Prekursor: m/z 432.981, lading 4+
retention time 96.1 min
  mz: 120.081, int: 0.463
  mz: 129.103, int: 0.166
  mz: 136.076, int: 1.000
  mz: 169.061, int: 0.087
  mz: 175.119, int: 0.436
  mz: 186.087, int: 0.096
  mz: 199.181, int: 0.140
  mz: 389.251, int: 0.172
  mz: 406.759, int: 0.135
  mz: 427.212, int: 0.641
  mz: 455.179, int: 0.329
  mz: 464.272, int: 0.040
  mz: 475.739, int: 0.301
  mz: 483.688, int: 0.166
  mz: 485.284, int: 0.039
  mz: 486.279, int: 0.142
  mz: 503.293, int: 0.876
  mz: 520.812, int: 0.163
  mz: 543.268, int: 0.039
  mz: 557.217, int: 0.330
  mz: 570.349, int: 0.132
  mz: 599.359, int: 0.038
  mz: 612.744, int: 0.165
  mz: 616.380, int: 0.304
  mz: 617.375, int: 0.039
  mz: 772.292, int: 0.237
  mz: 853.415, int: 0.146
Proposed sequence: SKGHSLQDPYLNTLR 90%
Formula: C75H121N23O24; Monoisotopic mass: 1727.8955 Da; Share of listed intensity explained: 57%; Cleavages seen: 6 of 14; Source protein: RNA-binding protein Hfq (hfq, Q88DD3); Residues: 2-16; Protein's organism: Pseudomonas putida
Assignments: 136.08 = imm Y, 175.12 = y1, 389.25 = y3, 427.21 = b8²⁺, 475.74 = b9²⁺, 485.28 = y4-H2O, 503.29 = y4, 616.38 = y5, 853.42 = b8

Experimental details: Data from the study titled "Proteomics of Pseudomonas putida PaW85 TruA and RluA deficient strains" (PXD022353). The sample analysed here came from Pseudomonas putida KT2440. Sample details: strain: PaW85 (KT2440 isogenic); material: whole cells; genotype: wild type; medium: M9 glucose + casamino acids; time: mid-log phase. Digest: trypsin. Source instrument: LTQ Orbitrap XL.